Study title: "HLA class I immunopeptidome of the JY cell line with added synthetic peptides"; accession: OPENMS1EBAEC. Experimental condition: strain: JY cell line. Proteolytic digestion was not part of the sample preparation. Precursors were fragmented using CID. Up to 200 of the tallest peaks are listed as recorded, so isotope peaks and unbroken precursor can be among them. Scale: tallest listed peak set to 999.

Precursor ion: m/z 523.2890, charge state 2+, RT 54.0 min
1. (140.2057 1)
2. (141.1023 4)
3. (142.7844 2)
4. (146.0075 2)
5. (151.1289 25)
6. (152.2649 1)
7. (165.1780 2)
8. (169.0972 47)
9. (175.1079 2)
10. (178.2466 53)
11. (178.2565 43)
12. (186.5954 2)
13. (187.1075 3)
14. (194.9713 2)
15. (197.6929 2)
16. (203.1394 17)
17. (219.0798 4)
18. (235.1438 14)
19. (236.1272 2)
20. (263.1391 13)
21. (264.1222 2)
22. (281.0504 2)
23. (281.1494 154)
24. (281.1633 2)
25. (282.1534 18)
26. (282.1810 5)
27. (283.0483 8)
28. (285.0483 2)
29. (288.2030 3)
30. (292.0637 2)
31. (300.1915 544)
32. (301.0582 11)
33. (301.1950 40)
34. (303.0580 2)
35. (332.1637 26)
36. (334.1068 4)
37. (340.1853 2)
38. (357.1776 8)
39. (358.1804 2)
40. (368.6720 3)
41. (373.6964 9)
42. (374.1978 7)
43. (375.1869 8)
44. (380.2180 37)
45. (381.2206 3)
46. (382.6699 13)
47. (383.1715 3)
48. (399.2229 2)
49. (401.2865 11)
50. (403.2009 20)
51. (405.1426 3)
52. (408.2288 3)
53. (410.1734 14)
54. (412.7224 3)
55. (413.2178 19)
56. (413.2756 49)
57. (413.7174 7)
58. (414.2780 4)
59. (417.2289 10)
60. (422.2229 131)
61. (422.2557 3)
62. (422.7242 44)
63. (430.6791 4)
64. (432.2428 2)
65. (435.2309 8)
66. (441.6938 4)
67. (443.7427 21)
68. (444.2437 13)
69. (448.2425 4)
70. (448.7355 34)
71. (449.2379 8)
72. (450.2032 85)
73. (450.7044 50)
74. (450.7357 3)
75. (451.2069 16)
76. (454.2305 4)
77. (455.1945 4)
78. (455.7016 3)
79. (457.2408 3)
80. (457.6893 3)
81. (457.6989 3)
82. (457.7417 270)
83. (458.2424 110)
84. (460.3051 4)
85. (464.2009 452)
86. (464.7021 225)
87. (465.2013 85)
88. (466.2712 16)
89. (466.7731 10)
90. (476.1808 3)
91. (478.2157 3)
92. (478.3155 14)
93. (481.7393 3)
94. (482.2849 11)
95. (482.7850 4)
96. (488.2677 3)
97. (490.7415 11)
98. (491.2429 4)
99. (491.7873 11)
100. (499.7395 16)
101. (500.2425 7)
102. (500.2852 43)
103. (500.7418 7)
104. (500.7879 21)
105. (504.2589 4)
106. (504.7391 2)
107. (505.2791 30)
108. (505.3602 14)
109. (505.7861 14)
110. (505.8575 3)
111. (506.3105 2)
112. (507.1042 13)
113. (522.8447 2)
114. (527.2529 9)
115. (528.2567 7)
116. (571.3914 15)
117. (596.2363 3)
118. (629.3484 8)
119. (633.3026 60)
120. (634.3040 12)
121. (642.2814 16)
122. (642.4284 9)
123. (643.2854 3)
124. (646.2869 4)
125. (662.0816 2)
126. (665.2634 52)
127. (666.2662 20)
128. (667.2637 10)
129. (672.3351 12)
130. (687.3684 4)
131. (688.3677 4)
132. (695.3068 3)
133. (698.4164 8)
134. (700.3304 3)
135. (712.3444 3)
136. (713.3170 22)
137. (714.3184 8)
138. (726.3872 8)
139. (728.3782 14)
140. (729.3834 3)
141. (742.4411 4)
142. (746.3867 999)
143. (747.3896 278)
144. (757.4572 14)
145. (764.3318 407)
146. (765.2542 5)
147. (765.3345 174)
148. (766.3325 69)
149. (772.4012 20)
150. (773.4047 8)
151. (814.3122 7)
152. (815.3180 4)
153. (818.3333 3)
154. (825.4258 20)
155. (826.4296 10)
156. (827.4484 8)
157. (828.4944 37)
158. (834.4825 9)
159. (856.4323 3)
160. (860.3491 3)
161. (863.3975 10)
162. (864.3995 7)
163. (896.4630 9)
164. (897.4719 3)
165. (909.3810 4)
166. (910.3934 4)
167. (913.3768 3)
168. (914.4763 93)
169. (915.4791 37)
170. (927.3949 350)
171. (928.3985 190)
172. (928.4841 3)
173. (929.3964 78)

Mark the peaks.
y2 203.1394 | y3 300.1915 | y4 413.2756 | y6 629.3484 | y7 742.4411 | b3 417.2289 | b4 504.2589 | b5 633.3026 | b6 746.3867 | b6^2+ 373.6964 | b7^2+ 422.2229 | b8 914.4763 | b8^2+ 457.7417 | y3-18 282.1810 | b6-18 728.3782 | b7-18 825.4258 | b7-18^2+ 413.2178 | b8-18 896.4630 | b8-18^2+ 448.7355 | int PA-28 141.1023 | int PA 169.0972 | int ELP 340.1853 | y3 M+1 301.1950 | b6^2+ M+1 374.1978 | b7-18^2+ M+1 413.7174 | y4 M+1 414.2780 | b7^2+ M+1 422.7242 | b8-18^2+ M+1 449.2379 | b8^2+ M+1 458.2424 | b5 M+1 634.3040 | b6-18 M+1 729.3834 | b6 M+1 747.3896 | b8-18 M+1 897.4719 | b8 M+1 915.4791

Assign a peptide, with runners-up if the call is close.
RM[Oxidation]LSELPAL
Estimated confidence: 99%
Probably co-isolated: GLADPSALTQA, 2+, precursor 522.27. Ions: b4 357.1776 | y4 432.2428 | b5 454.2305 | y7 687.3684 | b9 826.4296